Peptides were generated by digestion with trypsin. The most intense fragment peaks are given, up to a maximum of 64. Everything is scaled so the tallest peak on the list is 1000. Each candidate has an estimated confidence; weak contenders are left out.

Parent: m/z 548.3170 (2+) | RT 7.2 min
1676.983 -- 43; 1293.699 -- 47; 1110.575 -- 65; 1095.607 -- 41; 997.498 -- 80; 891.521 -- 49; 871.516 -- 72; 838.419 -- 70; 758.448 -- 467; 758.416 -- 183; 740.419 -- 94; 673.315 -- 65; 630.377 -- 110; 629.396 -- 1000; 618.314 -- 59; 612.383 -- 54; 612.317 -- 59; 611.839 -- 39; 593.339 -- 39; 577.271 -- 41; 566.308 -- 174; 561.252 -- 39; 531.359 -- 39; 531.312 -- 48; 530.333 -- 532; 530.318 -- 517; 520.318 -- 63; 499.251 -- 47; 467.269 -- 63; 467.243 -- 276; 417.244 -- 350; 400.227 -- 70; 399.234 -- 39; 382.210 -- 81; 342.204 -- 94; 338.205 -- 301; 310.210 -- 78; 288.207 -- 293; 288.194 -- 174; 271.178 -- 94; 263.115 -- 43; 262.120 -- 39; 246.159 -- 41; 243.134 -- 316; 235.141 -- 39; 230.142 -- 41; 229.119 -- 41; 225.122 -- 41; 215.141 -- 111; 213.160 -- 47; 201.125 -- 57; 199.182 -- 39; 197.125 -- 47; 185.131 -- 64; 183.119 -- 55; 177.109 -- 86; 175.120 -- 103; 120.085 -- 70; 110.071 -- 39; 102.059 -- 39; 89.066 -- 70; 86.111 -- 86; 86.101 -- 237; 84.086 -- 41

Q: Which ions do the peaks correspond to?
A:
175.12  y1
288.21  y2
417.24  y3
530.33  y4
629.40  y5
758.45  y6
871.52  y7
225.12  b2
338.21  b3
467.24  b4
566.31  b5
271.18  y2-NH3
399.23  y3-H2O
400.23  y3-NH3
612.38  y5-NH3
740.42  y6-H2O
197.13  a2
310.21  a3
201.13  int EV-CO
213.16  int VI
229.12  int EV
243.13  int LE

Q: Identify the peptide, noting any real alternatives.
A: (pyro)-QLLEVIEIR
Confidence: very strong, 99%